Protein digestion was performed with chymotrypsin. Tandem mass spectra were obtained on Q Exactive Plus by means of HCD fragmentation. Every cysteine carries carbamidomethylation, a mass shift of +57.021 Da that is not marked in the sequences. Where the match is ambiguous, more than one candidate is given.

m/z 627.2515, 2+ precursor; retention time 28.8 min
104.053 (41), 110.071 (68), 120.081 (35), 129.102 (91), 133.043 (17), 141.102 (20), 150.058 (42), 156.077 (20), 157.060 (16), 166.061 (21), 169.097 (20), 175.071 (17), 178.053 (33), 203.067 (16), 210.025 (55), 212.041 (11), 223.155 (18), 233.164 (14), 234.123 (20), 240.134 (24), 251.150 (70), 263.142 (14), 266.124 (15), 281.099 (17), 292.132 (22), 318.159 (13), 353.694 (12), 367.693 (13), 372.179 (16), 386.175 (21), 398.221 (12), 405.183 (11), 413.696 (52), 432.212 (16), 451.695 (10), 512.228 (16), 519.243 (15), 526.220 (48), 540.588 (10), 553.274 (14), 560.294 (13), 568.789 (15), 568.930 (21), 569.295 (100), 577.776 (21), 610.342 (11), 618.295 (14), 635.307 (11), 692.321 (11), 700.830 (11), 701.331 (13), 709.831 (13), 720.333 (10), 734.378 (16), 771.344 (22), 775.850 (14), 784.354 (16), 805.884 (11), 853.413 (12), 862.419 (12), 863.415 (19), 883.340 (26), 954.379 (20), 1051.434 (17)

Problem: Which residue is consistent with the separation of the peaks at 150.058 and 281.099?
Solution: The step is 131.041; methionine (M) has residue mass 131.040 and matches it.

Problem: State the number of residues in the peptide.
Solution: Its length is 11 residues.

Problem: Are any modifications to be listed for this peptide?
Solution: No modifications to list.

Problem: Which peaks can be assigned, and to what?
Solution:
  150.06 y1 +M
  281.10 y2 +M
  883.34 y7
  954.38 y8 +A
  1051.43 y9 +P
  526.22 y9++
  203.07 b2 +SD
  175.07 a2
  104.05 M immonium
  133.04 C(cam) immonium

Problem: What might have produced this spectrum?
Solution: SDPAAKENCMM (confidence 0.99)

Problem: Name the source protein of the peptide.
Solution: Active breakpoint cluster region-related protein (ABR, Q12979), residues 748 to 758.

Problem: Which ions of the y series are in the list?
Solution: y1, y2, y7, y8 and y9.

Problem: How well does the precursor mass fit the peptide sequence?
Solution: The m/z should be 627.2516 in theory, so the error is -0.1 ppm.

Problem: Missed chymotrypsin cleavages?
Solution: Missed cleavages: none.